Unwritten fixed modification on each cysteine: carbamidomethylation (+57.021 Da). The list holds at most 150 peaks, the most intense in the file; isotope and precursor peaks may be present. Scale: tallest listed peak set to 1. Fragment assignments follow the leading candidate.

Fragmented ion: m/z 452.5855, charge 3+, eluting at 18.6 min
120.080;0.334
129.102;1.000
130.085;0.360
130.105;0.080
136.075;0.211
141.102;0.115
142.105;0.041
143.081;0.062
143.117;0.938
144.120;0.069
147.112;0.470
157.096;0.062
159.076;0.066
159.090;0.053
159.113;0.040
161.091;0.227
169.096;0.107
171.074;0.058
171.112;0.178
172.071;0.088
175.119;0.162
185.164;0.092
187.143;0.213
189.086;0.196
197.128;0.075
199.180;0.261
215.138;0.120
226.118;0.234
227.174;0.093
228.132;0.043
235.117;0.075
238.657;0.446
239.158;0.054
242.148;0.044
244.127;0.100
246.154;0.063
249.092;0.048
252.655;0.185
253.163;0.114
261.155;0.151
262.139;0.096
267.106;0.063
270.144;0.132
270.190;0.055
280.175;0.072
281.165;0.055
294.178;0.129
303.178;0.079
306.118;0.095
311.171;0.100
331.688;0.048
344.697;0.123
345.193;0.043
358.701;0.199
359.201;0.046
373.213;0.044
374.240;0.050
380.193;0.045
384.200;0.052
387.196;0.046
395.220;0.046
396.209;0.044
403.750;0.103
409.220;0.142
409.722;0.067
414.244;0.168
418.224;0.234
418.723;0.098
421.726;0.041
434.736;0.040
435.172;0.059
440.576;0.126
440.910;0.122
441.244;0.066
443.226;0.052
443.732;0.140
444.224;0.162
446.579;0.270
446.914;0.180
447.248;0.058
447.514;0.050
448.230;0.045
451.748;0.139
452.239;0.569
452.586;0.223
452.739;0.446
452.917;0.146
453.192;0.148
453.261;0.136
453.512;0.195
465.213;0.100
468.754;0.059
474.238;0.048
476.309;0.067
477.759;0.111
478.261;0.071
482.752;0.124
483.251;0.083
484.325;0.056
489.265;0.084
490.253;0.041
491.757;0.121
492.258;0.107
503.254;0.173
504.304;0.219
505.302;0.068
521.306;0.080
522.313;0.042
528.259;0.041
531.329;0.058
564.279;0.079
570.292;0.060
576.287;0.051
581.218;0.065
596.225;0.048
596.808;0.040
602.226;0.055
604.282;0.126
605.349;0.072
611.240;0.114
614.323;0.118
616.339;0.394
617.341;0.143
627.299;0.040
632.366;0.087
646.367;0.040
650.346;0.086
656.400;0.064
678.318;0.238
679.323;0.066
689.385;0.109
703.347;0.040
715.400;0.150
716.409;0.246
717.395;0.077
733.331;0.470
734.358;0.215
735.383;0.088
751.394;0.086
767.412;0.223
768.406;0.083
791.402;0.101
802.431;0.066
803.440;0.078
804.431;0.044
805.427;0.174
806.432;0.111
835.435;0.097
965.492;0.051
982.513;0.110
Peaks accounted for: 147.112 y1, 261.155 y2, 374.240 y3, 521.306 y4, 650.346 y5, 751.394 y6, 270.190 b2, 504.304 b4, 252.655 b4(2+), 605.349 b5, 303.178 b5(2+), 835.435 b7, 418.224 b7(2+), 982.513 b8, 491.757 b8(2+), 129.102 y1-H2O, 130.085 y1-NH3, 244.127 y2-NH3, 734.358 y6-NH3, 253.163 b2-NH3, 175.119 b3-H2O(2+), 294.178 b5-H2O(2+), 344.697 b6-H2O(2+), 345.193 b6-NH3(2+), 409.220 b7-H2O(2+), 965.492 b8-NH3, 482.752 b8-H2O(2+), 596.808 b10-NH3(2+), 476.309 a4, 446.579 precursor-H2O(3+), 452.586 precursor(3+), 120.080 Imm-F, 130.105 y1-H2O 13C, 409.722 b7-H2O(2+) 13C, 418.723 b7(2+) 13C, 446.914 precursor-H2O(3+) 13C, 447.248 precursor-H2O(3+) 13C2, 452.917 precursor(3+) 13C, 483.251 b8-H2O(2+) 13C, 492.258 b8(2+) 13C, 522.313 y4 13C
Proposed sequence: LRPHTTEFLNK (99%)
Calculated monoisotopic mass: 1354.7357 Da
Mass error: -0.8 ppm
Backbone bonds with an ion: 8 of 10
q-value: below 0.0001
From protein: RNA polymerase II subunit A C-terminal domain phosphatase (fcp-1, Q95QG8)
Location: 186-196
Taxon: Caenorhabditis elegans
Observed mass: 1354.735 Da
Residues the ladder does not order: L1-R2, P3-H4

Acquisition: The biological material was derived from Caenorhabditis elegans. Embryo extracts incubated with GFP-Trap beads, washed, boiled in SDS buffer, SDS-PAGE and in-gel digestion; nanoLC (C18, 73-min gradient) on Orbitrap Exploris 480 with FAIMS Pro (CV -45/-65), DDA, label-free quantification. Recorded for this sample: material: embryos; treatment: heat stress (26 °C); extract: GFP-Trap immunoprecipitation. Proteolysis was carried out with trypsin. Run on Orbitrap Exploris 480, fragmented with HCD.